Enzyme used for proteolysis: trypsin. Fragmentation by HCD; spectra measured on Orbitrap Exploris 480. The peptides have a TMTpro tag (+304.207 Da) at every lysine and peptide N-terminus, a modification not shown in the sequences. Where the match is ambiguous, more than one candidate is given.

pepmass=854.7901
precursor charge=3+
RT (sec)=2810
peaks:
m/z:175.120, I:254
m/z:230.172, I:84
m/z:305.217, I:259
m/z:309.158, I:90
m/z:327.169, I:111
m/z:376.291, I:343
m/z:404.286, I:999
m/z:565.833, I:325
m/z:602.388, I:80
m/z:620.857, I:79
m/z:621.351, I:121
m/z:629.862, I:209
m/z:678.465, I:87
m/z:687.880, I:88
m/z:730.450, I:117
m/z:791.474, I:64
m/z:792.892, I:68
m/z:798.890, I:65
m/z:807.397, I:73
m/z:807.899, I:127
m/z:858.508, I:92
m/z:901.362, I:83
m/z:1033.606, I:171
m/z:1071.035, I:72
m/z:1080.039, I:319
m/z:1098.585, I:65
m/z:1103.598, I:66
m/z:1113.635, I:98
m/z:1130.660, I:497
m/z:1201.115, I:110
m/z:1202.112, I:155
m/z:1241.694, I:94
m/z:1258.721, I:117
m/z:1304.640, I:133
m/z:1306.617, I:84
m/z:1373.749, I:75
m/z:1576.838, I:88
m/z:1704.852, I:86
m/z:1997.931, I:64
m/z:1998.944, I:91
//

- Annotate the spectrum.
  175.120 y1; 678.465 y3; 1033.606 y6; 1130.660 y7; 565.833 y7 2+; 1258.721 y8; 629.862 y8 2+; 1373.749 y9; 1704.852 y12; 1080.039 y16 2+; 404.286 b1; 602.388 b3; 730.450 b4; 858.508 b5; 1304.640 b9; 1113.635 y7-NH3; 1241.694 y8-NH3; 620.857 y8-H2O 2+; 621.351 y8-NH3 2+; 1071.035 y16-H2O 2+; 376.291 a1; 309.158 internal PTQ-H2O; 327.169 internal PTQ; 305.217 cleaved tag

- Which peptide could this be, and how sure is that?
  VPTQQSEDDQPPEEAKR
Confidence in the match: 0.99
Also possible: none found

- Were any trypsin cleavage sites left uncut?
  Yes, 1; the enzyme did not cut after K16.